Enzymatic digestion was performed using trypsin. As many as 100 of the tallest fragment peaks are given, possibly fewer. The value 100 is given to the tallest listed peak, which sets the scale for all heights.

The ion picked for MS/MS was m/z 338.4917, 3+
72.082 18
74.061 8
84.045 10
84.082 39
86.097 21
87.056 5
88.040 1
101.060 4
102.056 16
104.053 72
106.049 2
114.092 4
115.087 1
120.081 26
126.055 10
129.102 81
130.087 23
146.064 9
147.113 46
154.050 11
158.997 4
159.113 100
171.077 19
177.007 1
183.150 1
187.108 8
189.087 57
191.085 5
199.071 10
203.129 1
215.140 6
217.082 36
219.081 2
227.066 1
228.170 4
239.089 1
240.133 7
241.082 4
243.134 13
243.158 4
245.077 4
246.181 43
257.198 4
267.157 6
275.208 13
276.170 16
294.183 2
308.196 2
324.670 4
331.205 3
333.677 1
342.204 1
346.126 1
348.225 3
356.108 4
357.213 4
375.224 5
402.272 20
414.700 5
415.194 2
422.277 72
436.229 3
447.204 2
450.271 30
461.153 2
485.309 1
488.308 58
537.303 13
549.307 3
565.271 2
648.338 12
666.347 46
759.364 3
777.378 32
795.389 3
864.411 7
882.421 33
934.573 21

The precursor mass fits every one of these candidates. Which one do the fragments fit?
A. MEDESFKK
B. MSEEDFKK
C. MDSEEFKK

(B)

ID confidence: secure
What each peak is:
y1^2 74.061
Imm-E-H2O 84.045
Imm-K-NH3 84.082
Imm-D 88.040
Imm-E 102.056
Imm-M 104.053
Imm-F 120.081
y1-H2O 129.102
y1-NH3 130.087
y1 147.113
a2 191.085
y3-NH3^2 203.129
b2 219.081
y2-H2O 257.198
y2 275.208
y5-H2O^2 324.670
y5^2 333.677
internal SEE 346.126
y3 422.277
internal SEED 461.153
y4 537.303
y5-H2O 648.338
y5 666.347
y6-H2O 777.378
y6 795.389
y7-H2O 864.411
y7 882.421